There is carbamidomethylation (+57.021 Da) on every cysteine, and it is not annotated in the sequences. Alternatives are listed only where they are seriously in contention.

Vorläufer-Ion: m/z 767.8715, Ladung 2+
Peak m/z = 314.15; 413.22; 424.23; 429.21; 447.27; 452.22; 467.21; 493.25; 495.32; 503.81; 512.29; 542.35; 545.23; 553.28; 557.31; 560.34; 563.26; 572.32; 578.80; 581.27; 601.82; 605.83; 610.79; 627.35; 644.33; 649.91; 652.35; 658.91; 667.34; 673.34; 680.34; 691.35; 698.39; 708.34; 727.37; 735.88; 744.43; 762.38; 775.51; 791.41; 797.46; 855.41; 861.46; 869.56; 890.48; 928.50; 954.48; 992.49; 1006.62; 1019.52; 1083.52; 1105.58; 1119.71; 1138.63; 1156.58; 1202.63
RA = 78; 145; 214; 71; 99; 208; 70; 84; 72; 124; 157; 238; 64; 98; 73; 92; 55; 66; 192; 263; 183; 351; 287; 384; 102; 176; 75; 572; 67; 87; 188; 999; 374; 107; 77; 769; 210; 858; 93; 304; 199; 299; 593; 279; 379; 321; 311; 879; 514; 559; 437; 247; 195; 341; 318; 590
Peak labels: parent-CH4SO^2+ at 735.88; y9-CH4SO at 1019.52; y9 at 1083.52; y8-CH4SO at 890.48; b11 at 1156.58; y8 at 954.48; y7-CH4SO at 791.41; y7 at 855.41; y10^2+ at 610.79; b6 at 581.27; a5 at 424.23; b5 at 452.22; b11^2+ at 578.80; b7 at 680.34; y6 at 708.34; a6 at 553.28; a7 at 652.35; y5-CH4SO at 557.31; y11^2+ at 667.34; b6-H2O at 563.26
Best candidate: GGSLHEVFSELM[+15.9949]GR (very high)
Monoisotopic mass: 1533.7246 Da
Precursor mass error: +2.5 ppm
Share of listed intensity explained: 34%
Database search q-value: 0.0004
Precursor neutral mass: 1533.728 Da
Order taken from the database: G1-S3, S9-L11, M12-R14
Likely co-fragmented peptide: ISMPIMVAPTAM[+15.9949]QK (2+, m/z 767.40): y4 at 493.25; y6 at 691.35; y7 at 762.38; y8 at 861.46; y9 at 992.49; y10 at 1105.58; y11 at 1202.63

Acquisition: The sample originates from Arabidopsis thaliana. The sample was digested using trypsin. Mass spectrometer used: Q Exactive.